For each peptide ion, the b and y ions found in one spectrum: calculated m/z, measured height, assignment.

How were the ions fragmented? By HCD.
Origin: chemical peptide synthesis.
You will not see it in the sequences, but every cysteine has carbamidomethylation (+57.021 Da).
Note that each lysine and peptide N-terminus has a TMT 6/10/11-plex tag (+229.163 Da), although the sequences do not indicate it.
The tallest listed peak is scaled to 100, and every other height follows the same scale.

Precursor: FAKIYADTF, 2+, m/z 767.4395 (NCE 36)
166.086: 3 "y1"
267.134: 4 "y2"
377.239: 13 "b1"
448.276: 9 "b2"
459.812: 26 "b4^2"
541.344: 32 "b5^2"
576.863: 15 "b6^2"
634.376: 100 "b7^2"
684.900: 9 "b8^2"
805.534: 5 "b3"
918.618: 2 "b4"
1081.681: 2 "b5"
1086.603: 2 "y7"
1157.640: 4 "y8"
1267.745: 2 "b7"

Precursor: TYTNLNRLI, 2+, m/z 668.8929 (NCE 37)
245.186: 8 "y2"
331.218: 38 "b1"
401.287: 8 "y3"
494.281: 23 "b2"
515.330: 8 "y4"
546.804: 100 "b7^2"
595.329: 31 "b3"
603.346: 15 "b8^2"
709.372: 69 "b4"
742.457: 8 "y6"
822.456: 31 "b5"
843.505: 15 "y7"
936.499: 23 "b6"
1006.568: 38 "y8"

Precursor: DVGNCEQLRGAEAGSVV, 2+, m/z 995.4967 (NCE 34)
217.155: 5 "y2"
345.197: 100 "b1"
444.266: 23 "b2"
501.287: 13 "b3"
615.330: 17 "b4"
651.327: 11 "b9^2"
679.838: 4 "b10^2"
715.356: 5 "b11^2"
775.361: 11 "b5"
779.878: 26 "b12^2"
815.396: 7 "b13^2"
843.907: 13 "b14^2"
845.448: 6 "y9"
887.423: 28 "b15^2"
904.403: 18 "b6"
936.957: 13 "b16^2"
958.532: 5 "y10"
1032.462: 21 "b7"
1086.590: 10 "y11"
1145.546: 9 "b8"
1215.633: 5 "y12"
1358.668: 1 "b10"
1375.663: 6 "y13"
1489.706: 4 "y14"
1546.728: 18 "y15"
1645.796: 22 "y16"

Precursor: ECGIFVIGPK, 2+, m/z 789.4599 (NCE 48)
359.213: 56 "b1"
376.276: 36 "y1"
473.328: 43 "y2"
519.243: 41 "b2"
530.350: 53 "y3"
576.265: 100 "b3"
643.434: 18 "y4"
689.349: 86 "b4"
742.502: 4 "y5"
836.417: 57 "b5"
935.486: 16 "b6"

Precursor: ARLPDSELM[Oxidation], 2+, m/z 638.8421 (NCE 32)
166.053: 27 "y1"
279.137: 15 "y2"
301.207: 3 "b1"
391.740: 84 "b5^2"
435.256: 7 "b6^2"
457.308: 7 "b2"
499.777: 100 "b7^2"
556.319: 79 "b8^2"
570.393: 6 "b3"
707.292: 4 "y6"
782.472: 14 "b5"
820.376: 1 "y7"
869.504: 5 "b6"
998.547: 52 "b7"
1111.631: 17 "b8"

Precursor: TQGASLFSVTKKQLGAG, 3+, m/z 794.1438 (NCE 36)
331.218: 100 "b1"
459.276: 50 "b2"
516.298: 31 "b3"
580.382: 19 "y7^2"
587.335: 54 "b4"
630.906: 39 "y8^2"
674.367: 80 "b5"
680.440: 26 "y9^2"
723.956: 41 "y10^2"
787.451: 81 "b6"
789.966: 35 "b11^2"
797.490: 30 "y11^2"
802.498: 54 "y6"
854.032: 22 "y12^2"
897.548: 26 "y13^2"
933.067: 9 "y14^2"
934.520: 44 "b7"
961.577: 41 "y15^2"
1021.552: 39 "b8"
1025.607: 48 "y16^2"
1120.620: 11 "b9"
1159.756: 20 "y7"
1221.668: 13 "b10"
1260.804: 48 "y8"
1359.872: 13 "y9"
1446.904: 22 "y10"

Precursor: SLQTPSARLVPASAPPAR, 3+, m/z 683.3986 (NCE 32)
175.119: 63 "y1"
246.156: 2 "y2"
317.202: 19 "b1"
343.209: 3 "y3"
383.714: 25 "y8^2"
430.286: 14 "b2"
440.262: 27 "y4"
511.299: 8 "y5"
535.811: 50 "b8^2"
558.345: 21 "b3"
567.841: 4 "y11^2"
592.353: 15 "b9^2"
598.331: 9 "y6"
603.359: 5 "y12^2"
641.888: 57 "b10^2"
659.393: 43 "b4"
695.402: 34 "y14^2"
725.933: 7 "b12^2"
745.926: 15 "y15^2"
766.421: 86 "y8"
769.449: 35 "b13^2"
804.967: 100 "b14^2"
809.955: 18 "y16^2"
843.477: 5 "b6"
853.494: 8 "b15^2"
865.489: 12 "y9"
866.497: 22 "y17^2"
914.514: 4 "b7"
937.539: 43 "b17^2"
978.573: 15 "y10"

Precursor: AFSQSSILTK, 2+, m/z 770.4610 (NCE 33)
301.207: 100 "b1"
376.276: 76 "y1"
448.276: 58 "b2"
477.323: 69 "y2"
535.308: 32 "b3"
590.407: 64 "y3"
663.366: 35 "b4"
703.492: 20 "y4"
750.398: 29 "b5"
790.524: 30 "y5"
837.430: 39 "b6"
877.556: 37 "y6"
950.514: 29 "b7"
1005.614: 11 "y7"
1063.599: 24 "b8"
1092.646: 19 "y8"
1164.646: 10 "b9"
1239.715: 18 "y9"

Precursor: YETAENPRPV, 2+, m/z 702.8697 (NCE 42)
118.086: 1 "y1"
215.139: 100 "y2"
371.240: 3 "y3"
393.234: 37 "b1"
468.293: 52 "y4"
522.276: 47 "b2"
582.336: 38 "y5"
595.804: 16 "b8^2"
623.324: 41 "b3"
711.378: 10 "y6"
782.416: 11 "y7"
823.404: 69 "b5"
883.463: 27 "y8"
937.446: 46 "b6"
1012.506: 21 "y9"
1034.499: 9 "b7"

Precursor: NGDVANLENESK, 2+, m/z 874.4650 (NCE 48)
344.213: 22 "b1"
376.276: 13 "y1"
401.235: 12 "b2"
463.308: 15 "y2"
516.262: 100 "b3"
592.350: 4 "y3"
615.330: 15 "b4"
686.367: 10 "b5"
706.393: 4 "y4"
800.410: 14 "b6"
835.436: 2 "y5"
913.494: 2 "b7"
1042.537: 1 "b8"